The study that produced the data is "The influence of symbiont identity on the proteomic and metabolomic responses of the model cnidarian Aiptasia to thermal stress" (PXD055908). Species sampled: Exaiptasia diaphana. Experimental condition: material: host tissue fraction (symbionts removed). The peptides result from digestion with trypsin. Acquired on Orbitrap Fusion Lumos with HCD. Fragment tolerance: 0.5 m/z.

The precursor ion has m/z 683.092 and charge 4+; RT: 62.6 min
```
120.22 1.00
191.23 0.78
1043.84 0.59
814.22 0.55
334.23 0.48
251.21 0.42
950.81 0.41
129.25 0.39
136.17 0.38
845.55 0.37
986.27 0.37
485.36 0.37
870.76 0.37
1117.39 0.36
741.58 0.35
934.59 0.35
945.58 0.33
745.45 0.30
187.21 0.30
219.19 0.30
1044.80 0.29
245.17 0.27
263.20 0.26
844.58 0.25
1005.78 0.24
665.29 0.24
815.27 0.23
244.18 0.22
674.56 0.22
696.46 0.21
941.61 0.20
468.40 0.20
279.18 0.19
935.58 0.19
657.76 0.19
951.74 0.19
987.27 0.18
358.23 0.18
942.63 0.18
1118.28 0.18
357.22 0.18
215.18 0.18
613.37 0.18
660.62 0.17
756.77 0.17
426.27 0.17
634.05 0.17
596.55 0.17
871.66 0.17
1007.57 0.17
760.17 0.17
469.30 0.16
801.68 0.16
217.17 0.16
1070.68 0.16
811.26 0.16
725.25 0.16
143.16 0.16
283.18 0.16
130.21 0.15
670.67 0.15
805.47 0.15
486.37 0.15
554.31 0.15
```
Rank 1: AFDYFDAC[Carbamidomethyl]IDEAKIESLGAKPLQK
Probability: 0.99
Modifications: carbamidomethylation on C8; Calculated mass: 2728.3418 Da; Matched intensity: 47%; Bonds covered: 14 of 23; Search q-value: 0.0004; Protein: Endothelin-converting enzyme 1 (A0A913Y2U5); Position in protein: 174-197; Organism: Exaiptasia diaphana
What each peak is: y4 (485.36), y5 +K (613.37), y7 +GA (741.58), y9 +SL (941.61), y10 +E (1070.68), y14^2 (756.77), y15^2 +D (814.22), y16^2 +I (870.76), y17^2 +C[Carbamidomethyl] (950.81), y18^2 +A (986.27), y19^2 +D (1043.84), y20^2 +F (1117.39), y20^3 (745.45), b2 +AF (219.19), b3 +D (334.23), y1-H2O (129.25), y4-NH3 (468.40), a2 (191.23), F immonium (120.22), Y immonium (136.17), y4+i (486.37)